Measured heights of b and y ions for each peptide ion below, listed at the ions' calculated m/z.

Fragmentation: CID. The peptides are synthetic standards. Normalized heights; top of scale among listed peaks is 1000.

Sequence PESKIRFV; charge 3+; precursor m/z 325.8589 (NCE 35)
118.086=62 <y1>
221.618=125 <b4^2+>
227.103=396 <b2>
265.155=104 <y2>
267.674=417 <y4^2+>
278.160=188 <b5^2+>
314.135=188 <b3>
356.211=188 <b6^2+>
375.237=708 <y6^2+>
421.256=875 <y3>
429.745=229 <b7^2+>
439.758=1000 <y7^2+>
442.230=208 <b4>
534.340=333 <y4>

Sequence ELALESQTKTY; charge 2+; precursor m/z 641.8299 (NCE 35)
182.081=82 <y1>
243.134=134 <b2>
283.129=887 <y2>
314.171=196 <b3>
411.224=237 <y3>
427.255=134 <b4>
485.248=62 <y8^2+>
500.769=155 <b9^2+>
512.271=320 <y4>
520.767=82 <y9^2+>
551.293=742 <b10^2+>
556.298=247 <b5>
577.309=21 <y10^2+>
727.362=619 <y6>
771.388=144 <b7>
856.405=516 <y7>
872.436=237 <b8>
969.489=217 <y8>
1000.531=1000 <b9>
1040.526=258 <y9>
1101.579=536 <b10>

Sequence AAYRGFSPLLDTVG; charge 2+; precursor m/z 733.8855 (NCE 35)
391.182=20 <y4>
462.246=20 <b4>
538.798=40 <b10^2+>
596.311=100 <b11^2+>
617.350=20 <y6>
646.835=800 <b12^2+>
666.336=80 <b6>
696.370=1000 <b13^2+>
714.403=120 <y7>
753.368=160 <b7>
801.435=60 <y8>
963.505=60 <b9>
1076.589=160 <b10>
1191.616=80 <b11>
1292.663=40 <b12>

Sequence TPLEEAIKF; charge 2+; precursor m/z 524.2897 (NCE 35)
166.086=170 <y1>
199.108=80 <b2>
294.181=430 <y2>
312.192=110 <b3>
407.265=80 <y3>
425.239=160 <y7^2+>
441.234=270 <b4>
473.766=860 <y8^2+>
478.302=120 <y4>
570.277=90 <b5>
607.345=270 <y5>
641.314=300 <b6>
736.388=500 <y6>
754.398=1000 <b7>
849.472=340 <y7>
882.493=320 <b8>
946.524=30 <y8>

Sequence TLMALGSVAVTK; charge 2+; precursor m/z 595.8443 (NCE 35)
215.139=130 <b2>
248.160=110 <y2>
346.180=90 <b3>
347.229=130 <y3>
417.217=140 <b4>
418.266=150 <y4>
488.778=230 <y10^2+>
517.334=60 <y5>
530.301=460 <b5>
545.320=20 <y11^2+>
587.322=180 <b6>
604.366=140 <y6>
661.388=1000 <y7>
674.354=50 <b7>
773.423=50 <b8>
774.472=310 <y8>
844.460=100 <b9>
845.509=320 <y9>
943.528=120 <b10>
976.550=530 <y10>
1044.576=40 <b11>

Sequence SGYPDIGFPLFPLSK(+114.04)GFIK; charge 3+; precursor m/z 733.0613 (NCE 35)
260.197=20 <y2>
308.124=780 <b3>
397.232=30 <y6^2+>
405.177=70 <b4>
407.265=20 <y3>
453.774=10 <y7^2+>
464.287=110 <y4>
502.300=1000 <y8^2+>
520.204=90 <b5>
575.835=210 <y9^2+>
633.288=630 <b6>
680.903=370 <y11^2+>
690.309=160 <b7>
706.425=130 <y5>
754.437=400 <y12^2+>
782.948=20 <y13^2+>
793.457=200 <y6>
837.378=170 <b8>
839.490=720 <y14^2+>
867.448=40 <b15^2+>
895.959=10 <b16^2+>
897.003=610 <y15^2+>
906.541=130 <y7>
934.430=30 <b9>
945.530=240 <y16^2+>
969.493=40 <b17^2+>
1003.594=630 <y8>
1026.036=40 <b18^2+>
1027.062=200 <y17^2+>
1047.515=160 <b10>
1150.662=70 <y9>
1194.583=150 <b11>
1360.799=140 <y11>

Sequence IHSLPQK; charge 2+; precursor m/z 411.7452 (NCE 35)
147.113=30 <y1>
226.137=20 <b4^2+>
243.158=10 <y4^2+>
251.150=630 <b2>
275.171=10 <y2>
286.674=10 <y5^2+>
338.182=80 <b3>
355.203=690 <y6^2+>
372.224=210 <y3>
451.266=90 <b4>
485.308=130 <y4>
548.319=70 <b5>
572.340=1000 <y5>
676.378=120 <b6>
709.399=50 <y6>

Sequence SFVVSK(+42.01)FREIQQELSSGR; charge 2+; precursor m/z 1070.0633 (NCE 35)
319.172=40 <y3>
334.176=130 <b3>
406.204=200 <y4>
433.245=50 <b4>
509.270=20 <y9^2+>
519.289=640 <y5>
520.277=210 <b5>
561.801=20 <b9^2+>
573.791=80 <y10^2+>
648.331=270 <y6>
651.842=50 <y11^2+>
682.372=60 <b11^2+>
690.382=50 <b6>
725.376=130 <y12^2+>
746.401=80 <b12^2+>
776.390=300 <y7>
810.429=250 <y13^2+>
837.451=70 <b7>
853.945=260 <y14^2+>
867.465=50 <b14^2+>
903.479=120 <y15^2+>
904.448=490 <y8>
910.981=230 <b15^2+>
953.013=190 <y16^2+>
954.497=110 <b16^2+>
983.007=80 <b17^2+>
993.552=320 <b8>
1017.532=780 <y9>
1026.547=170 <y17^2+>
1122.594=430 <b9>
1146.575=660 <y10>
1235.678=480 <b10>
1302.676=80 <y11>
1363.737=530 <b11>
1449.745=70 <y12>
1491.795=340 <b12>
1620.838=1000 <b13>
1706.882=50 <y14>
1733.922=300 <b14>
1820.954=70 <b15>
1907.986=40 <b16>
1965.008=210 <b17>

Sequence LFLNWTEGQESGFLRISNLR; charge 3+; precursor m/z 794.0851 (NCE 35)
261.160=80 <b2>
301.685=10 <y5^2+>
374.244=30 <b3>
379.735=10 <y6^2+>
436.277=20 <y7^2+>
488.287=50 <b4>
489.278=30 <y4>
509.811=20 <y8^2+>
538.322=40 <y9^2+>
581.838=70 <y10^2+>
602.362=20 <y5>
646.359=130 <y11^2+>
674.366=80 <b5>
710.389=60 <y12^2+>
738.900=240 <y13^2+>
758.463=90 <y6>
775.414=60 <b6>
803.421=220 <y14^2+>
853.945=1000 <y15^2+>
889.947=10 <b15^2+>
904.456=30 <b7>
946.984=630 <y16^2+>
961.478=10 <b8>
1004.006=800 <y17^2+>
1047.026=20 <b18^2+>
1060.548=690 <y18^2+>
1089.536=10 <b9>
1134.082=20 <y19^2+>

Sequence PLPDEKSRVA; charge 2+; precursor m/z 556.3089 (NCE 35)
211.144=60 <b2>
345.224=40 <y3>
423.224=20 <b4>
432.257=30 <y4>
451.241=1000 <y8^2+>
462.251=20 <b8^2+>
507.783=70 <y9^2+>
511.785=90 <b9^2+>
689.394=50 <y6>
804.421=10 <y7>
901.474=260 <y8>

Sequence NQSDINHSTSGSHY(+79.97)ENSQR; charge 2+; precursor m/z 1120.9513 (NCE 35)
330.141=30 <b3>
390.210=30 <y3>
445.168=40 <b4>
504.252=250 <y4>
558.252=20 <b5>
571.247=10 <b11^2+>
614.763=20 <b12^2+>
633.295=150 <y5>
672.295=50 <b6>
673.262=20 <y11^2+>
785.308=200 <y13^2+>
804.807=20 <b14^2+>
809.354=320 <b7>
842.329=210 <y14^2+>
876.325=300 <y6>
896.386=210 <b8>
898.871=810 <y15^2+>
926.350=30 <b16^2+>
956.385=290 <y16^2+>
997.433=200 <b9>
999.901=550 <y17^2+>
1013.384=240 <y7>
1033.895=50 <b18^2+>
1063.930=1000 <y18^2+>
1084.465=110 <b10>
1100.416=160 <y8>
1141.487=40 <b11>
1157.437=320 <y9>
1228.519=70 <b12>
1244.469=420 <y10>
1345.517=260 <y11>
1365.578=170 <b13>
1432.549=530 <y12>
1569.608=230 <y13>
1608.607=60 <b14>
1683.651=100 <y14>
1737.650=90 <b15>
1796.735=10 <y15>
1851.693=40 <b16>

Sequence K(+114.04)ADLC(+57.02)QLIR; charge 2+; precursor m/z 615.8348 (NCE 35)
175.119=50 <y1>
288.203=160 <y2>
314.182=230 <b2>
401.287=150 <y3>
401.734=20 <y6^2+>
429.209=210 <b3>
529.346=180 <y4>
542.293=190 <b4>
689.376=440 <y5>
702.324=90 <b5>
802.460=400 <y6>
830.383=90 <b6>
917.487=1000 <y7>
943.467=120 <b7>
988.524=150 <y8>
1056.551=240 <b8>

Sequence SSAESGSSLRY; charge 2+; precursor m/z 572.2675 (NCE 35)
175.071=30 <b2>
182.081=80 <y1>
246.108=40 <b3>
338.182=250 <y2>
375.151=210 <b4>
449.717=20 <y8^2+>
451.266=110 <y3>
462.183=150 <b5>
481.731=1000 <b10^2+>
485.235=250 <y9^2+>
519.205=80 <b6>
528.751=30 <y10^2+>
538.298=210 <y4>
606.237=60 <b7>
625.330=190 <y5>
682.352=470 <y6>
693.269=30 <b8>
769.384=640 <y7>
806.353=70 <b9>
898.427=170 <y8>
962.454=250 <b10>
969.464=110 <y9>